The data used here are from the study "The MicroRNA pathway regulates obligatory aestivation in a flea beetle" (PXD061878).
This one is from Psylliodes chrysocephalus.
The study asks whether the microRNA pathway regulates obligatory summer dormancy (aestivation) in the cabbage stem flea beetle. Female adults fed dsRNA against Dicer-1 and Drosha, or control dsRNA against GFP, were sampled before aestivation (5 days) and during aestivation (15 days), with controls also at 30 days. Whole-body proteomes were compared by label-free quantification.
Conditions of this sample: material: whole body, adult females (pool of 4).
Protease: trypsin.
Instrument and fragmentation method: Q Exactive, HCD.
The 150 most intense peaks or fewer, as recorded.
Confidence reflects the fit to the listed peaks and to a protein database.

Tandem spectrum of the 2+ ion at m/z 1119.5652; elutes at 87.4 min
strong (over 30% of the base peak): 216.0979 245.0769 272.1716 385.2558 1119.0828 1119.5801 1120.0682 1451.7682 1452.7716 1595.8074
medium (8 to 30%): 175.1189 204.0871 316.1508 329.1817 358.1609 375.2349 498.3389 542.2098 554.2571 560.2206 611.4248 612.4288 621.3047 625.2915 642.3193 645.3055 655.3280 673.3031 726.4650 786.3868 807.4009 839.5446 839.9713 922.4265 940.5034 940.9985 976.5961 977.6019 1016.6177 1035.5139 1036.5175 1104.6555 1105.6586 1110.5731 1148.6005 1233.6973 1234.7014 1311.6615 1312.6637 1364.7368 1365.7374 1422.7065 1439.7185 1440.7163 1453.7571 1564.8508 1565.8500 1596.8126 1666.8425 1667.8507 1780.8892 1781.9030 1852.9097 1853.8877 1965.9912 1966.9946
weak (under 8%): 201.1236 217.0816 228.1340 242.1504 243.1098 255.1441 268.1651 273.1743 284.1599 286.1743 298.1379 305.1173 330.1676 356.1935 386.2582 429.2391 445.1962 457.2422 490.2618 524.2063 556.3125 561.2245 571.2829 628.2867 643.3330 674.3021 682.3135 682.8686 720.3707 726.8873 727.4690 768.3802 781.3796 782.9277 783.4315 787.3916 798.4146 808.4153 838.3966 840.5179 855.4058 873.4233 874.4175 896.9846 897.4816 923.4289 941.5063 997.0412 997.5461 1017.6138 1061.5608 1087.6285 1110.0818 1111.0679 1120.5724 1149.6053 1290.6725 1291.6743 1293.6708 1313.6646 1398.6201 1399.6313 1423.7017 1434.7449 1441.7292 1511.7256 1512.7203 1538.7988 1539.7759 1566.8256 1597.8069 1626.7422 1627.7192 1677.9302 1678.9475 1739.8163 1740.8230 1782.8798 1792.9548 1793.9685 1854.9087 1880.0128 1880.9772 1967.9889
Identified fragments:
y1 +R 175.1189
y2 +P 272.1716
y3 +I 385.2558
y4 +I 498.3389
y5 +L 611.4248
y7 +ID 839.5446
y8 +H 976.5961
y9 +Q 1104.6555
y10 +E 1233.6973
y11 +M 1364.7368
y11 2+ 682.8686
y12 +S 1451.7682
y13 +L 1564.8508
y13 2+ 782.9277
y14 +L 1677.9302
y15 +D 1792.9548
y15 2+ 896.9846
y16 +S 1880.0128
y16 2+ 940.5034
y17 2+ +I 997.0412
y18 2+ +E 1061.5608
b2 +DE 245.0769
b3 +I 358.1609
b4 +S 445.1962
b5 +D 560.2206
b6 +L 673.3031
b7 +L 786.3868
b8 +S 873.4233
b12 1398.6201
b13 +I 1511.7256
b14 +D 1626.7422
b15 +L 1739.8163
b16 +I 1852.9097
b17 +I 1965.9912
y2-NH3 255.1441
y9-NH3 1087.6285
y12-NH3 1434.7449
b5-H2O 542.2098
b7-H2O 768.3802
b8-H2O 855.4058
a2 217.0816
a3 330.1676
a6 645.3055
precursor-H2O 2+ 1110.0818
precursor-NH3 2+ 1110.5731
precursor 2+ 1119.0828
internal IS 201.1236
internal ISD-H2O 298.1379
internal ISD 316.1508
y2 13C 273.1743
y3 13C 386.2582
b5 13C 561.2245
y5 13C 612.4288
b6 13C 674.3021
y13 2+ 13C 783.4315
b7 13C 787.3916
y15 2+ 13C 897.4816
y16 2+ 13C 940.9985
y16 2+ 13C2 941.5063
y8 13C 977.6019
y17 2+ 13C 997.5461
y9 13C 1105.6586
precursor-NH3 2+ 13C 1111.0679
precursor 2+ 13C 1119.5801
y10 13C 1234.7014
y11 13C 1365.7374
b12 13C 1399.6313
y12 13C 1452.7716
b13 13C 1512.7203
y13 13C 1565.8500
y14 13C 1678.9475
b15 13C 1740.8230
y15 13C 1793.9685
b17 13C 1966.9946
b17 13C2 1967.9889
Possible peptides:
* DEISDLLSMEQHIDLIIPR with an M+1 precursor, probable
Mods: none; Calculated mass: 2236.1409 Da; Intensity explained: 59%; From protein: Uncharacterized protein (PSYICH_LOCUS665, A0A9P0CKB1); Location: 533-551; Neutral mass: 2237.116 Da (M+1 peak)